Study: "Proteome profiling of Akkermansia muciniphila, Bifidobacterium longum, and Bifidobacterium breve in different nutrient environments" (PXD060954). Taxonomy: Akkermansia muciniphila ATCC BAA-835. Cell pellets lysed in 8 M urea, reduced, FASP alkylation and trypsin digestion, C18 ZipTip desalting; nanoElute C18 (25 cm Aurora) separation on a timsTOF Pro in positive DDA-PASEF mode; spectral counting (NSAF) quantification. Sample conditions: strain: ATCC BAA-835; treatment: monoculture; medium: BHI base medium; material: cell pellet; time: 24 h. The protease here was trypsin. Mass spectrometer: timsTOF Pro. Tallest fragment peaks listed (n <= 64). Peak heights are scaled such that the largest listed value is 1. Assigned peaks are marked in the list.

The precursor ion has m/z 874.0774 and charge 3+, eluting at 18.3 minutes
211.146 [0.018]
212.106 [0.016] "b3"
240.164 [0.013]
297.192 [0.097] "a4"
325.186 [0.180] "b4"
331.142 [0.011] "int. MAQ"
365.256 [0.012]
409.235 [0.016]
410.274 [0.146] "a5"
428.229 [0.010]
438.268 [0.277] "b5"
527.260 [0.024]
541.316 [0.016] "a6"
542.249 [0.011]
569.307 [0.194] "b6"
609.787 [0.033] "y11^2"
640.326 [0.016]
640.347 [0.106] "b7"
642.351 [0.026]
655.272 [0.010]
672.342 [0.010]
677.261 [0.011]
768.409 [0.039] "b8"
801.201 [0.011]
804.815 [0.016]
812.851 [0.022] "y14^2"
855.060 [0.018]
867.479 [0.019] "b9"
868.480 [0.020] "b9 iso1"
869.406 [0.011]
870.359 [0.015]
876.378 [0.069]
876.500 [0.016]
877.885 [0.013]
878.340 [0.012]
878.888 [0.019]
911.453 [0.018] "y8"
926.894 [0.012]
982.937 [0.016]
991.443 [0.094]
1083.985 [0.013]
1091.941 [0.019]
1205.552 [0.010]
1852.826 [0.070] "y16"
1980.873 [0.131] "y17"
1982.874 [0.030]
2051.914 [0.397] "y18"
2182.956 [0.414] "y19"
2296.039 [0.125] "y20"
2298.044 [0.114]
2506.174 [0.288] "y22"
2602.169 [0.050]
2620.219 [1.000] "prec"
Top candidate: GGPIIMAQVENEYGSYGSDKDYVK
Reliability: probable
Monoisotopic mass: 2619.2163 Da
Share of listed intensity explained: 83%
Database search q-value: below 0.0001
Protein match: Beta-galactosidase (Amuc_1686, B2UM60)
Taxon: Akkermansia muciniphila
Observed mass: 2619.210 Da
Order not shown by the fragments: N11-Y13, G14-Y16, G17-K24